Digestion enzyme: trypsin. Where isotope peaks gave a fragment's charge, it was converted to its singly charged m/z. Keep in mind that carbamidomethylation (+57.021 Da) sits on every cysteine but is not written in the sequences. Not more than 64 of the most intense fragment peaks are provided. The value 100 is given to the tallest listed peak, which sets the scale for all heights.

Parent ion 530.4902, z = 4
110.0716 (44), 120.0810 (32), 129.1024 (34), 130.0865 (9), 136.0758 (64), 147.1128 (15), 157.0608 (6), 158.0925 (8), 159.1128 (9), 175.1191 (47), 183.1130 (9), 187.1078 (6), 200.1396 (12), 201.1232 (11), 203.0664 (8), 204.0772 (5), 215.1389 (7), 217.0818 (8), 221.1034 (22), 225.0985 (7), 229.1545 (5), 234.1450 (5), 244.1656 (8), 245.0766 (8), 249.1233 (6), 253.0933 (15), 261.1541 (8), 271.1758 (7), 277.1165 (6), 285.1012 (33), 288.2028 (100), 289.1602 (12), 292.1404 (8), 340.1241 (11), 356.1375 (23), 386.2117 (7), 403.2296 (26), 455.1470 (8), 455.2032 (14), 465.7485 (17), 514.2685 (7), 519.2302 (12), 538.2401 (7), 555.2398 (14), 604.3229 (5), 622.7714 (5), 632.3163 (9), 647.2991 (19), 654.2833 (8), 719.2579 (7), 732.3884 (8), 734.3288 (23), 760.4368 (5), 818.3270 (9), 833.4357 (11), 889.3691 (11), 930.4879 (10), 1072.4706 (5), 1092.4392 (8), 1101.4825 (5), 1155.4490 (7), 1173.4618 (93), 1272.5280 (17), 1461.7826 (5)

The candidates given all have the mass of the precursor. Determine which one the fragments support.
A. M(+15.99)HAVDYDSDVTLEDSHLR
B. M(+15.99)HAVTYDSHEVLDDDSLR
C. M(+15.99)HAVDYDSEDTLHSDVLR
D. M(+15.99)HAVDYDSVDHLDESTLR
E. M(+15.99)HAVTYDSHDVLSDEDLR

Final answer: E, M(+15.99)HAVTYDSHDVLSDEDLR. Matched b and y fragment ions: 5 for A, 5 for B, 5 for C, 6 for D and 10 for E.

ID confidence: 0.99
Matched peaks: y2 (288.20), b10 (1173.46), imm(Y) (136.08), y1 (175.12), imm(H) (110.07), b2 (285.10), y3 (403.23), y6 (734.33), b3 (356.14), b2-CH4SO (221.10), y5 (647.30), b11 (1272.53), int(HD) (253.09), b4 (455.20), int(DSH) (340.12), int(VT) (201.12), int(VT-H2O) (183.11), int(DS) (203.07), y1-NH3 (158.09), int(DE-CO) (217.08), b3-CH4SO (292.14), int(DE) (245.08), int(DSHD) (455.15), b5-H2O (538.24), int(SH) (225.10), y4-H2O (514.27), y2-NH3 (271.18), b10-H2O (1155.45)